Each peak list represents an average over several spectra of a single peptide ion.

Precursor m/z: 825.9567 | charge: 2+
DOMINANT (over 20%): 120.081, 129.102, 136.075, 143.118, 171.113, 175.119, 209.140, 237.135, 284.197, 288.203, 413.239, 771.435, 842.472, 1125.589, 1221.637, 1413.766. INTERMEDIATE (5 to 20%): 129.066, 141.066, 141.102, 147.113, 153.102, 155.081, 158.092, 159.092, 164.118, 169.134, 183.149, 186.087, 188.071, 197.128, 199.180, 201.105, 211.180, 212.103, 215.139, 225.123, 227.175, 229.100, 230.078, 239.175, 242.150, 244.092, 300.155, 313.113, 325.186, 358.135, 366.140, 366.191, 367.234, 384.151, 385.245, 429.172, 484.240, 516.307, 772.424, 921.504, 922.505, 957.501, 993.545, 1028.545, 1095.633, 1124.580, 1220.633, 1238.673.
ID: GIIELPADAPIGTDIR, probability 0.99
Mods: none
Formula: C73H123N19O24
Bonds covered: 10 of 15
Protein: Phenylalanine--tRNA ligase beta subunit (pheT, P07395)
Location: 133-148
Interpreted peaks:
m/z 175.119: y1
m/z 288.203: y2
m/z 771.435: y7
m/z 842.472: y8
m/z 957.501: y9
m/z 1028.545: y10
m/z 1125.589: y11
m/z 1238.673: y12
m/z 171.113: b2
m/z 284.197: b3
m/z 413.239: b4
m/z 158.092: y1-NH3
m/z 1221.637: y12-NH3
m/z 153.102: b2-H2O
m/z 143.118: a2
m/z 385.245: a4
m/z 199.180: int. II-CO
m/z 227.175: int. II
m/z 484.240: int. PIGTD

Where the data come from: The biological material was derived from Escherichia coli. Fragmentation | HCD.